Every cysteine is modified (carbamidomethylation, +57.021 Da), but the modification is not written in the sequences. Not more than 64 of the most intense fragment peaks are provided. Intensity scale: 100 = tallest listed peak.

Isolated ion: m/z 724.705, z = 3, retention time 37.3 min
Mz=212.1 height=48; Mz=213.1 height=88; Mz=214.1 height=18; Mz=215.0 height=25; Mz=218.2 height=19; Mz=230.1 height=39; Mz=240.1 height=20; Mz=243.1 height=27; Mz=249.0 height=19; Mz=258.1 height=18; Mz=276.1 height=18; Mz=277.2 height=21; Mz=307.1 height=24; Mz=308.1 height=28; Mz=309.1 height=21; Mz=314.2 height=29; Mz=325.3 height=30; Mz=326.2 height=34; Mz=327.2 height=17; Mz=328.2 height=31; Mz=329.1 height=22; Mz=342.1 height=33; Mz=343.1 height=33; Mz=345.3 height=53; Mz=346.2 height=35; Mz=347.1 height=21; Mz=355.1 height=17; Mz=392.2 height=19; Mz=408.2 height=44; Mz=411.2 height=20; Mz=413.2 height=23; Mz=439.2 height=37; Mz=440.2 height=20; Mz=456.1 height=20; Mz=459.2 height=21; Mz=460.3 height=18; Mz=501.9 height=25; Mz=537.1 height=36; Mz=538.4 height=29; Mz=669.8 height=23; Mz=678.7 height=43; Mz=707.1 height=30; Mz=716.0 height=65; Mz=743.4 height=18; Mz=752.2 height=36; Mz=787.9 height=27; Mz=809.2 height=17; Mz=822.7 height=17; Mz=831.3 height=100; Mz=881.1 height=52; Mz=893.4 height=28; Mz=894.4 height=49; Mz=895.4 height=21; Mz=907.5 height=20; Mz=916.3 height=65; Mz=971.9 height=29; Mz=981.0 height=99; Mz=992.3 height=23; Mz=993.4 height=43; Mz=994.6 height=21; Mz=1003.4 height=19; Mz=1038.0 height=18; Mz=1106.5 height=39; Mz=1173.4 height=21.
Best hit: VLEAVSAFHTDERELEQAK, 99%
Elemental formula: C94H150N26O33
Theoretical neutral mass: 2171.0859 Da
Share of listed intensity explained: 31%
Bonds covered: 8 of 18
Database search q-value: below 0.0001
Protein: Antilisterial bacteriocin subtilosin biosynthesis protein AlbE (albE, P71007)
Residues: 305-323
Taxon: Bacillus subtilis
Assignments:
Mz=212.1 height=48 assignment=?; Mz=213.1 height=88 assignment=b2; Mz=214.1 height=18 assignment=?; Mz=215.0 height=25 assignment=?; Mz=218.2 height=19 assignment=y2; Mz=230.1 height=39 assignment=?; Mz=240.1 height=20 assignment=?; Mz=243.1 height=27 assignment=?; Mz=249.0 height=19 assignment=?; Mz=258.1 height=18 assignment=?; Mz=276.1 height=18 assignment=?; Mz=277.2 height=21 assignment=?; Mz=307.1 height=24 assignment=?; Mz=308.1 height=28 assignment=?; Mz=309.1 height=21 assignment=?; Mz=314.2 height=29 assignment=a3; Mz=325.3 height=30 assignment=?; Mz=326.2 height=34 assignment=?; Mz=327.2 height=17 assignment=?; Mz=328.2 height=31 assignment=y3-H2O; Mz=329.1 height=22 assignment=?; Mz=342.1 height=33 assignment=b3; Mz=343.1 height=33 assignment=?; Mz=345.3 height=53 assignment=?; Mz=346.2 height=35 assignment=?; Mz=347.1 height=21 assignment=?; Mz=355.1 height=17 assignment=?; Mz=392.2 height=19 assignment=?; Mz=408.2 height=44 assignment=?; Mz=411.2 height=20 assignment=?; Mz=413.2 height=23 assignment=b4; Mz=439.2 height=37 assignment=?; Mz=440.2 height=20 assignment=?; Mz=456.1 height=20 assignment=?; Mz=459.2 height=21 assignment=?; Mz=460.3 height=18 assignment=?; Mz=501.9 height=25 assignment=y8++ or y12+++; Mz=537.1 height=36 assignment=?; Mz=538.4 height=29 assignment=?; Mz=669.8 height=23 assignment=?; Mz=678.7 height=43 assignment=y11++; Mz=707.1 height=30 assignment=?; Mz=716.0 height=65 assignment=?; Mz=743.4 height=18 assignment=?; Mz=752.2 height=36 assignment=y12++; Mz=787.9 height=27 assignment=y13++; Mz=809.2 height=17 assignment=?; Mz=822.7 height=17 assignment=?; Mz=831.3 height=100 assignment=y14++; Mz=881.1 height=52 assignment=?; Mz=893.4 height=28 assignment=?; Mz=894.4 height=49 assignment=?; Mz=895.4 height=21 assignment=?; Mz=907.5 height=20 assignment=?; Mz=916.3 height=65 assignment=y16++; Mz=971.9 height=29 assignment=?; Mz=981.0 height=99 assignment=y17++; Mz=992.3 height=23 assignment=?; Mz=993.4 height=43 assignment=?; Mz=994.6 height=21 assignment=?; Mz=1003.4 height=19 assignment=?; Mz=1038.0 height=18 assignment=?; Mz=1106.5 height=39 assignment=?; Mz=1173.4 height=21 assignment=?.

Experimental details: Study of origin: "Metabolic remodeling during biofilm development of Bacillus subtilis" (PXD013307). The specimen is from Bacillus subtilis subsp. subtilis NCIB 3610 = ATCC 6051 = DSM 10. Experimental condition: strain: NCIB 3610; material: pellicle biofilm cells; time: 32 h. Digestion was done with trypsin. Fragmentation method: HCD. Fragment masses are of low resolution, good to about 0.5 m/z.